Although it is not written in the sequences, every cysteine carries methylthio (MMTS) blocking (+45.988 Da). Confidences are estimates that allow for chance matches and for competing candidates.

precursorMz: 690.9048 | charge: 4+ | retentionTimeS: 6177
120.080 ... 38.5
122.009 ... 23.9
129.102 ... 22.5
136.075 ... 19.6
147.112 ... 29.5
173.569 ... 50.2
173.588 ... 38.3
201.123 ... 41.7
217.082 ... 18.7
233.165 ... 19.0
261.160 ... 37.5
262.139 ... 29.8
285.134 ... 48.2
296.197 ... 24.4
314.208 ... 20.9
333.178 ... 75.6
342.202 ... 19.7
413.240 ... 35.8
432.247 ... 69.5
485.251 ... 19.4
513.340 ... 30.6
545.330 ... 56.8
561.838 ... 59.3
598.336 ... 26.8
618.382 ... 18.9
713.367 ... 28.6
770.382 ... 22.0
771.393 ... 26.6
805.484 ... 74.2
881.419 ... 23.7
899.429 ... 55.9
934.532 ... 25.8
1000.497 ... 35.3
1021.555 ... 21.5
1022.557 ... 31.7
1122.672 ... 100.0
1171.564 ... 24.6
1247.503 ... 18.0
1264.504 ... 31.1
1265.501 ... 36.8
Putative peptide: LQSLVESQDLVISLLPYVLHPVVAK
Confidence in the match: 60%
Not ruled out: nothing close
Fragment annotation: 1122.672 [y10], 561.838 [y10++], 201.123 [y2-NH3], 1000.497 [b9], 513.340 [y5], 147.112 [y1], 296.197 [int PVV], 129.102 [y1-H2O], 314.208 [int ISL], 342.202 [int LVE], 136.075 [Y immonium], 618.382 [y11++]
Another precursor seems to contribute: FHTVIDGECSEIFLVADK, charge 3, m/z 690.33; its peaks: 262.139 [y2], 285.134 [b2], 333.178 [y3], 432.247 [y4], 485.251 [b4], 545.330 [y5], 598.336 [b5], 713.367 [b6], 770.382 [b7], 805.484 [y7], 899.429 [b8], 934.532 [y8], 1021.555 [y9], 1264.504 [b11]

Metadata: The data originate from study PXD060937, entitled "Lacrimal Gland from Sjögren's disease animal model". The sample comes from Mus musculus. Lacrimal glands lysed in 8 M urea buffer, sonicated; 200 µg protein digested with trypsin/Lys-C on S-Trap; nanoLC (C18, 120 min gradient) on Orbitrap Fusion, DDA top-20 HCD, label-free quantitation. Sample details: material: lacrimal gland; strain: NOR/LtJ (NOD-derived); health: Sjögren's disease model (dry eye); time: 38 weeks of age; extract: urea lysate, S-Trap tryptic digest. Protease: trypsin. Measured on Orbitrap Fusion ETD (HCD).